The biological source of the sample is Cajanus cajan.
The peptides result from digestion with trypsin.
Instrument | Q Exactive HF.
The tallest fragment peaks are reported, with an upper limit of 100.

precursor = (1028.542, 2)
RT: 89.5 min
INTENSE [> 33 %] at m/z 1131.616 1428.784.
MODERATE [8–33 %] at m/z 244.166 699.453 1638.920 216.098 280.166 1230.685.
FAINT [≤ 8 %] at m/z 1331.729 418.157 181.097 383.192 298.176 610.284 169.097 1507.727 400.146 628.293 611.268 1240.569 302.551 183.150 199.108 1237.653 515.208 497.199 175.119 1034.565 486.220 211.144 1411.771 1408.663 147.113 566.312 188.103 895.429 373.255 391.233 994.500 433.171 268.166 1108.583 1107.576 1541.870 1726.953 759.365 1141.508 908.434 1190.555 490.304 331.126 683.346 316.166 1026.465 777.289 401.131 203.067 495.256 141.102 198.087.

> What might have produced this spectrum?
NTDSPLPTVPGYDVAGVVVR - 0.99

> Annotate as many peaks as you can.
175.119 y1, 181.097 int. PT-H2O, 183.150 int. PL-CO, 188.103 a2, 198.087 b2-H2O, 199.108 int. PT, 203.067 int. DS, 211.144 int. PL, 216.098 b2, 280.166 int. SPL-H2O, 298.176 int. SPL, 331.126 b3, 373.255 y3, 400.146 b4-H2O, 401.131 b4-NH3, 418.157 b4, 433.171 int. PGYD, 497.199 b5-H2O, 515.208 b5, 566.312 y11++, 610.284 b6-H2O, 611.268 b6-NH3, 628.293 b6, 699.453 y7, 908.434 b9-NH3, 1034.565 y10, 1131.616 y11, 1230.685 y12, 1331.729 y13, 1411.771 y14-NH3, 1428.784 y14, 1541.870 y15, 1638.920 y16